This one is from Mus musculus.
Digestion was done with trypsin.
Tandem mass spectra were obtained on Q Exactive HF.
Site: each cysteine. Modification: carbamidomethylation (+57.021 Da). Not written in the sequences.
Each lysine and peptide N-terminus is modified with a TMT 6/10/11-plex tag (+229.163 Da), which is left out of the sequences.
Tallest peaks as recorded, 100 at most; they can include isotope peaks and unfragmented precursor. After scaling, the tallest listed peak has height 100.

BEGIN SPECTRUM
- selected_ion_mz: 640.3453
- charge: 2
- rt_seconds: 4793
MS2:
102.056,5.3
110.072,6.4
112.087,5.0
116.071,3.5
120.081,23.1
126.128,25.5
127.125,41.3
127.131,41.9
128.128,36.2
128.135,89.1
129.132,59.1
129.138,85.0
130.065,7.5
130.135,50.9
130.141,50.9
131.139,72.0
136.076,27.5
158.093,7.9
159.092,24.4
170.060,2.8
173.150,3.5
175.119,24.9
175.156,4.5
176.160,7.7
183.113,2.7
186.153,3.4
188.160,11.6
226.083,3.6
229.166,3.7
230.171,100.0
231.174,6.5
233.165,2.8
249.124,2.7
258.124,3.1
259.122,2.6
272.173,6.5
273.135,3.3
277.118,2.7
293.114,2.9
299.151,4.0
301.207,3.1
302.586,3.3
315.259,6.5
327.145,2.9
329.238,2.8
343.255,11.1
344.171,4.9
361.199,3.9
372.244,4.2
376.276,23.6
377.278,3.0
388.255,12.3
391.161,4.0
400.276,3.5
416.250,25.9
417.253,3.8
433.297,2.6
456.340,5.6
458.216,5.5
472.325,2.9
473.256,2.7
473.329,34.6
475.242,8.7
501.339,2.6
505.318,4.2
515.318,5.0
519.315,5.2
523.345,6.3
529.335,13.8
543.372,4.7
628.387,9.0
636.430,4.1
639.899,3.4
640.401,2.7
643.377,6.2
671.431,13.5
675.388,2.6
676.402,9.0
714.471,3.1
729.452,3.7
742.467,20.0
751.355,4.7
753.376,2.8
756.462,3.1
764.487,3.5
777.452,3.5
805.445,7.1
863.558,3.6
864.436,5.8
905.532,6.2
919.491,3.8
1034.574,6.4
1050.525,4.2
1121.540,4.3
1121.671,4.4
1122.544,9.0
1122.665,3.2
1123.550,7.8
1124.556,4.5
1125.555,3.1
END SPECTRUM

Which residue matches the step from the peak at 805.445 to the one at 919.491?
gap=114.046; residue=asparagine (N); residue mass=114.043

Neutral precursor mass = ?
The neutral mass is 1278.676 Da, from (m/z − 1.00728) × 2.

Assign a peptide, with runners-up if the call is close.
WIFENWR
Match confidence: very strong
Lower-ranked matches: none

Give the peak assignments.
102.056 Imm-E
112.087 Imm-R-NH3
120.081 Imm-F
126.128 tag reporter
127.125 tag reporter
127.131 tag reporter
128.128 tag reporter
128.135 tag reporter
129.132 tag reporter
129.138 tag reporter
130.135 tag reporter
130.141 tag reporter
131.139 tag reporter
158.093 y1-NH3
159.092 Imm-W
175.119 y1
230.171 cleaved tag
231.174 cleaved tag 13C
344.171 y2-NH3
361.199 y2
388.255 a1
391.161 int(FEN)
416.250 b1
417.253 b1 13C
458.216 y3-NH3
475.242 y3
501.339 a2
529.335 b2
676.402 b3
751.355 y5
777.452 a4
805.445 b4
864.436 y6
919.491 b5
Likely also present: LISQAYEVLSDPK (3+), giving y1 376.276, b2 456.340, y2 473.329, b3 543.372, b4 671.431, y4 675.388, b5 742.467, b6 905.532, b7 1034.574